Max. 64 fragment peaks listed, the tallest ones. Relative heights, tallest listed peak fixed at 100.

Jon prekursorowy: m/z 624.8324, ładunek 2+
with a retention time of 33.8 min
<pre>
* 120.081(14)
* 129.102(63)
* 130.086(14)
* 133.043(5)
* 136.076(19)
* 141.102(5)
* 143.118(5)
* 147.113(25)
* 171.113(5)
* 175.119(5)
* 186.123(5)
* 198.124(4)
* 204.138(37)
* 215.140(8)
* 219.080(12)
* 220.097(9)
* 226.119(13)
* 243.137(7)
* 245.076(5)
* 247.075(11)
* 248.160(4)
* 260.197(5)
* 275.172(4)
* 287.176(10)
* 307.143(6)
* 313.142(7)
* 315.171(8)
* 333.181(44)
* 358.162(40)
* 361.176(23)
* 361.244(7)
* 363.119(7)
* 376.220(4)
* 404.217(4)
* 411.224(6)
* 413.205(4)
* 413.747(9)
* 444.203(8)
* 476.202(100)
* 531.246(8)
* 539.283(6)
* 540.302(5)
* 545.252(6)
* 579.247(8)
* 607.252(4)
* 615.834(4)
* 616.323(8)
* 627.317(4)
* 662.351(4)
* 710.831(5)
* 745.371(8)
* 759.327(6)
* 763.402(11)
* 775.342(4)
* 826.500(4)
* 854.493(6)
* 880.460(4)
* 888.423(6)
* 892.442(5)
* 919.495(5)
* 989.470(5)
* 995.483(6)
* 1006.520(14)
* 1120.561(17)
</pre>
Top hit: KNSGVTWDTLK, 0.99
Modified residues: none
Calculated mass: 1247.6510 Da
Mass error: -0.6 ppm
Share of listed intensity explained: 27%
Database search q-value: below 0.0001
Measured neutral mass: 1247.650 Da
Marked peaks:
- y1-H2O, 129.102
- y1-NH3, 130.086
- y1, 147.113
- b2-NH3, 226.119
- y2, 260.197
- y3, 361.244
- prec-H2O 2+, 615.834
- prec-NH3 2+, 616.323
- y5, 662.351
- y6, 763.402
- b8, 888.423
- y8, 919.495
- b9, 989.470
- y9, 1006.520
- y10, 1120.561

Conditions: The sample was obtained from Dicentrarchus labrax. Sample conditions: material: blood serum. Peptides were produced with trypsin as the protease. Instrument = Orbitrap Exploris 480.